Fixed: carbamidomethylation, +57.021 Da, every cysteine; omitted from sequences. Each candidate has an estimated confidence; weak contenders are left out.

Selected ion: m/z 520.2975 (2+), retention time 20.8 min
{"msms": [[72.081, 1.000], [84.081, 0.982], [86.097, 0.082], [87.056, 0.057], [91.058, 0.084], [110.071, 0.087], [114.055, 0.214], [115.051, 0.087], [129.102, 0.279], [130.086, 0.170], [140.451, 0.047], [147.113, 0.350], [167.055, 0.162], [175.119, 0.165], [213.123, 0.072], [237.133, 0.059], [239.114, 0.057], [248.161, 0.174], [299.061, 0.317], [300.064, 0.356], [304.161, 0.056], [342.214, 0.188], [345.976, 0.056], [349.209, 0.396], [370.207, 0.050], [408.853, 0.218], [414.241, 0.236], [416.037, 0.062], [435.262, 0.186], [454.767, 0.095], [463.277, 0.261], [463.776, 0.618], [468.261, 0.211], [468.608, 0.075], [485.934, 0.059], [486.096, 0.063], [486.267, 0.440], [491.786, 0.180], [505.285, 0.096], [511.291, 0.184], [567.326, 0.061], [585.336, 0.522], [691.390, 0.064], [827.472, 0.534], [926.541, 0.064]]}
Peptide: (ac)-AVK(gg)VHTTK 99%
Mods: acetylation on the N-terminus and a diglycine remnant of ubiquitin on K3
Formula: C45H78N14O14
Calculated mass: 1038.5822 Da
Mass error: -1.7 ppm
Matched intensity: 72%
Protein match: Electrogenic aspartate/glutamate antiporter SLC25A12, mitochondrial (Slc25a12, Q8BH59)
Position in protein: 2-9
Organism: Mus musculus
Measured neutral mass: 1038.580 Da
Residues the ladder does not order: none
Labelled peaks:
| m/z | ion |
|---|---|
| 147.113 | y1 |
| 248.161 | y2 |
| 349.209 | y3 |
| 486.267 | y4 |
| 585.336 | y5 |
| 827.472 | y6 |
| 414.241 | y6^2 |
| 926.541 | y7 |
| 463.776 | y7^2 |
| 114.055 | b1 |
| 213.123 | b2 |
| 691.390 | b5 |
| 129.102 | y1-H2O |
| 130.086 | y1-NH3 |
| 468.261 | y4-H2O |
| 567.326 | y5-H2O |
| 454.767 | y7-H2O^2 |
| 511.291 | parent-H2O^2 |
| 237.133 | internal-VH |
| 239.114 | internal-HT |
| 342.214 | internal-VK(gg) |
| 72.081 | imm V |
| 84.081 | imm K-NH3 |
| 110.071 | imm H |

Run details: Organism: Mus musculus. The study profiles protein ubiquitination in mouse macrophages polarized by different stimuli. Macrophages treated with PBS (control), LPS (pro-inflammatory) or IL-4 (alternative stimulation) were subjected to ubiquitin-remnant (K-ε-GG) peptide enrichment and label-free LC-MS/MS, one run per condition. Experimental condition: material: macrophages; treatment: lipopolysaccharide; extract: K-ε-GG ubiquitin remnant peptide enrichment. Protease: trypsin. The mass spectrometer used was Q Exactive, with HCD as the fragmentation method.